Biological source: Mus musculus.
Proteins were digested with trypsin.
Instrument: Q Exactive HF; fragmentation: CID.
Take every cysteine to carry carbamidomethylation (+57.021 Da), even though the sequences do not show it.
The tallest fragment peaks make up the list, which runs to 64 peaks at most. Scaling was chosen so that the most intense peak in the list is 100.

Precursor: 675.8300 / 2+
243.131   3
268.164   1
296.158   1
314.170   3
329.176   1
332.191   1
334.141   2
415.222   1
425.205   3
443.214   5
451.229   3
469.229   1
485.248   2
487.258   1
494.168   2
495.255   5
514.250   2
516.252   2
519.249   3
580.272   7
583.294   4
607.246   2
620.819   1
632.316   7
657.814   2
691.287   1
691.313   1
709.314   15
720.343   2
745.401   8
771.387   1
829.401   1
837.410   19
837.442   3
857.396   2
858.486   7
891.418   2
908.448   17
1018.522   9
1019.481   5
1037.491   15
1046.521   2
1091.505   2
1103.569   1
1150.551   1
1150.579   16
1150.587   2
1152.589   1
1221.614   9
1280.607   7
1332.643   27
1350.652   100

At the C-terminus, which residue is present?
R, arginine.

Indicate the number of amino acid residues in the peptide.
11 amino acid residues.

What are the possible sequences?
EALEAKEEFER
Match confidence: 99%

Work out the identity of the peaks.
296.16 = b3-H2O; 314.17 = b3; 415.22 = a4; 425.21 = b4-H2O; 443.21 = b4; 451.23 = y3; 514.25 = b5; 519.25 = y8^2; 580.27 = y4; 709.31 = y5; 771.39 = b7; 837.41 = y6; 891.42 = y7-NH3; 908.45 = y7; 1019.48 = y8-H2O; 1037.49 = y8; 1150.58 = y9; 1221.61 = y10; 1350.65 = precursor

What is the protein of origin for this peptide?
Myosin-10 (Myh10, Q61879), residues 1494 to 1504.

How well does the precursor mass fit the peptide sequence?
The computed m/z is 675.8304; the error is therefore -0.6 ppm.

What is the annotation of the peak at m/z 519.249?
For m/z 519.249, the assignment is y8^2: the last 8 residues (EAKEEFER), charge 2+.